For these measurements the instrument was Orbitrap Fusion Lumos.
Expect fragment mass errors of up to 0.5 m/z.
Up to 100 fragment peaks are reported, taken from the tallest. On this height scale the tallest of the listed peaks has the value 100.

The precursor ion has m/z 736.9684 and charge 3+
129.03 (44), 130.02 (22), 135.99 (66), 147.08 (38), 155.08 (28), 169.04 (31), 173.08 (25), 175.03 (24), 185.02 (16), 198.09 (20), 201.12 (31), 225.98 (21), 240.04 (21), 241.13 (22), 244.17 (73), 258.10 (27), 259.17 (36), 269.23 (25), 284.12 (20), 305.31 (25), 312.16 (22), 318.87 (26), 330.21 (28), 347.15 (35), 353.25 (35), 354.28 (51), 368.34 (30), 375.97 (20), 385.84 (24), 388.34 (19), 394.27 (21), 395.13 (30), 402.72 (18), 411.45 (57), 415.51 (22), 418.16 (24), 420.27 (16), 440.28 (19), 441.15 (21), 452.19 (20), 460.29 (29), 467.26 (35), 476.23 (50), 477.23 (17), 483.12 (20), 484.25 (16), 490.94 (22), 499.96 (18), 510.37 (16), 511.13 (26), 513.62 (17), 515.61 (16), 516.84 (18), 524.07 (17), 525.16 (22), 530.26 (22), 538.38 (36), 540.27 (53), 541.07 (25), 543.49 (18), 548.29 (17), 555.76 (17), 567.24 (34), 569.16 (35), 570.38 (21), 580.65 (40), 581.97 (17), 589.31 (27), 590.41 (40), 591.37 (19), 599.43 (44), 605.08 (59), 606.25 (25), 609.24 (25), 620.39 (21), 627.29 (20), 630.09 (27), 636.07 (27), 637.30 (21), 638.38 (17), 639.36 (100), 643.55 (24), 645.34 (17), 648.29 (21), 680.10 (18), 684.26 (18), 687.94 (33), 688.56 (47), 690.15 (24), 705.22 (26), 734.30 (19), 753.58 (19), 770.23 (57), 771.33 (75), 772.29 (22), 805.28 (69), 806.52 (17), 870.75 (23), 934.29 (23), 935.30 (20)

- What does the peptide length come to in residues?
  It contains 18 residues.

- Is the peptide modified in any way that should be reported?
  Yes, the peptide is modified: phosphorylation on S3 and phosphorylation on S7.

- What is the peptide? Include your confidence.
  KRS(ph)LAVS(ph)DEEEAEEEAEK, probability 99%

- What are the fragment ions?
  y1 (147.08), y3 (347.15), y4 (476.23), y6 (734.30), y7 (805.28), y8 (934.29), b3 (452.19), b6²⁺ (368.34), y1-H2O (129.03), y2-H2O (258.10), b3-H3PO4 (354.28), b4-H3PO4 (467.26), b5-H3PO4 (538.38), b7-H3PO4²⁺ (402.72), y4 13C (477.23)

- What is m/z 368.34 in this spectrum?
  The m/z 368.34 peak is b6²⁺, meaning the first 6 residues (KRSLAV), charge 2+.

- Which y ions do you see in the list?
  y1, y3, y4, y6, y7 and y8.

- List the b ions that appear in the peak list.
  b3 and b6.